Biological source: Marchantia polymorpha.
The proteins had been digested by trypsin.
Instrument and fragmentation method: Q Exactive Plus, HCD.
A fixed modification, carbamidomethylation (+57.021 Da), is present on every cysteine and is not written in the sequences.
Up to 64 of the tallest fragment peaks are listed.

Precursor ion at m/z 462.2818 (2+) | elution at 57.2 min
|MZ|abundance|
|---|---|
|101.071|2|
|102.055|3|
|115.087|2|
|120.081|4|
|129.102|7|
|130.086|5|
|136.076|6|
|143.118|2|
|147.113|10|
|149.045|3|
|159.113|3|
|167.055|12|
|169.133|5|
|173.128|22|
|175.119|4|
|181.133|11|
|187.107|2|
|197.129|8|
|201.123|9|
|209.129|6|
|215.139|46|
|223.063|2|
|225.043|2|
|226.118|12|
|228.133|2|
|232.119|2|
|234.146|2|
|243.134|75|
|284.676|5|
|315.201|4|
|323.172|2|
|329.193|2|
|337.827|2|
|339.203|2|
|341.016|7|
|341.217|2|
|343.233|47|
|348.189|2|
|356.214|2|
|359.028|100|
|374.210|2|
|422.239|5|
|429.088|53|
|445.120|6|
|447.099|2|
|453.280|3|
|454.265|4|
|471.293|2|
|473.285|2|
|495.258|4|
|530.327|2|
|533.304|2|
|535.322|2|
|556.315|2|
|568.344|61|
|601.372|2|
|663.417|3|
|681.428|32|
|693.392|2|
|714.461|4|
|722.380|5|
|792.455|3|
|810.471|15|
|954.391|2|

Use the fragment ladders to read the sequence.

For the precursor at m/z 462.2818 in charge state 2+, the neutral mass is 922.549 Da.

Take water plus a proton (19.018) as the start and read the y series from the C-terminus:
y1 147.113: +128.095 = K
y3 343.233: +196.120 = a gap consistent with P + V
y4 471.293: +128.060 = Q
y5 568.344: +97.051 = P
y6 681.428: +113.084 = L/I
y7 810.471: +129.043 = E
From the last y ion to the whole peptide (MH+): 113.09 = L/I

b series, reading in from the N-terminus, initial value a proton (1.007):
b2 243.134: +242.127 = a gap consistent with E + L/I, or K + N
b3 356.214: +113.080 = L/I

These singly charged ions give only part of the sequence: LELPQ{196.120}K. Leu and Ile weigh the same, so both are written L.

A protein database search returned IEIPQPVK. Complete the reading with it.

PV weighs 196.121, for the gap of 196.120.
Peptide mass: 922.549 Da (calculated).

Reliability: 0.99
Explained peaks: b2 = 243.134, y5 = 568.344, y3 = 343.233, a2 = 215.139, y6 = 681.428, y7 = 810.471, internal PQ = 226.118, y1 = 147.113, internal PV = 197.129, y1-H2O = 129.102, y1-NH3 = 130.086, internal PQPV = 422.239, y5++ = 284.676, internal PV-CO = 169.133, y4-NH3 = 454.265, Imm-E = 102.055, precursor-H2O++ = 453.280, y7-H2O = 792.455, internal PQP = 323.172, Imm-Q = 101.071, internal IPQ = 339.203, y6++ = 341.217, y4 = 471.293, b3 = 356.214